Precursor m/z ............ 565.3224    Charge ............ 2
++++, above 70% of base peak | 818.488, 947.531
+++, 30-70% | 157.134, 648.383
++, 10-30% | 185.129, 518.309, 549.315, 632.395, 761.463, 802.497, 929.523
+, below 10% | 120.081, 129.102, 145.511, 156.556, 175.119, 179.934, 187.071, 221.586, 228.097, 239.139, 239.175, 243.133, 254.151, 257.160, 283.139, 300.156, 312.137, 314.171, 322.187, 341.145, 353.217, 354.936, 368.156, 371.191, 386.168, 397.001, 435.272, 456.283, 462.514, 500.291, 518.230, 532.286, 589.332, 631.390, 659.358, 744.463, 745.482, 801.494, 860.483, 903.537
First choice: [+42.0106]-ANTGLLPFVR (0.90)
Modifications: acetylation on the N-terminus
Molecular formula: C52H84N14O14
Theoretical neutral mass: 1128.6291 Da
Cleavages seen: 6 of 9
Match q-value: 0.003
Fragment matches: 518.309 -> y4; 368.156 -> b4-H2O; 175.119 -> y1; 801.494 -> y7; 386.168 -> b4; 228.097 -> b2; 631.390 -> y5; 500.291 -> y9-NH3^2+; 744.463 -> y6; 257.160 -> y2-NH3; 120.081 -> immonium F

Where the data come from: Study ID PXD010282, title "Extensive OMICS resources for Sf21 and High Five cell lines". Species in the dataset: Spodoptera frugiperda and Trichoplusia ni. Sample details: strain: High Five; material: cells; extract: tryptic peptides, high pH reversed-phase prefractionated; method: MaxQuant Andromeda peak list, HCD FTMS. The digesting enzyme was trypsin. Processing: isotope clusters collapsed and converted to charge 1; other peaks left as measured.